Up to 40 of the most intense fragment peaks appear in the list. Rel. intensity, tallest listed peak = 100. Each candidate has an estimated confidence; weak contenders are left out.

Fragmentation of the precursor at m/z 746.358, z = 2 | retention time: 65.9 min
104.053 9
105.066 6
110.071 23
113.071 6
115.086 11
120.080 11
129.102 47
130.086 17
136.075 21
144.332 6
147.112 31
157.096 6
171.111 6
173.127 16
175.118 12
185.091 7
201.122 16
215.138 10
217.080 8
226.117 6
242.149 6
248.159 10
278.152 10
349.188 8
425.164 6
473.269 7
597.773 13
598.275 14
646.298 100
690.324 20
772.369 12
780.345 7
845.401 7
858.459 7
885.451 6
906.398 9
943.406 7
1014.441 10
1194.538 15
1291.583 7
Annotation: 147.112 y1 +K; 278.152 y2 +M; 349.188 y3 +A; 1194.538 y10; 597.773 y10²⁺; 1291.583 y11 +P; 646.298 y11²⁺; 201.122 b2 +VT; 129.102 y1-H2O; 130.086 y1-NH3; 173.127 a2; 242.149 int(QL); 425.164 int(PPDD); 104.053 immonium M; 136.075 immonium Y; 598.275 y10²⁺ isotope
First choice: VTPPDDNQLYAMK
Reliability: very likely
Calculated mass: 1490.7075 Da
Share of listed intensity explained: 60%
Cleavages seen: 5 of 12
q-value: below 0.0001
Protein: Ribosomal protein S6 kinase (RPS6KA1, A0A671VA79)
Position in protein: 110-122
Species: Sparus aurata
Neutral mass: 1490.701 Da

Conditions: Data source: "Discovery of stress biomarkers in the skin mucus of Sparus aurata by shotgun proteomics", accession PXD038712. In terms of species, the sample is from Sparus aurata. Protein cleavage by trypsin. Recorded on Q Exactive.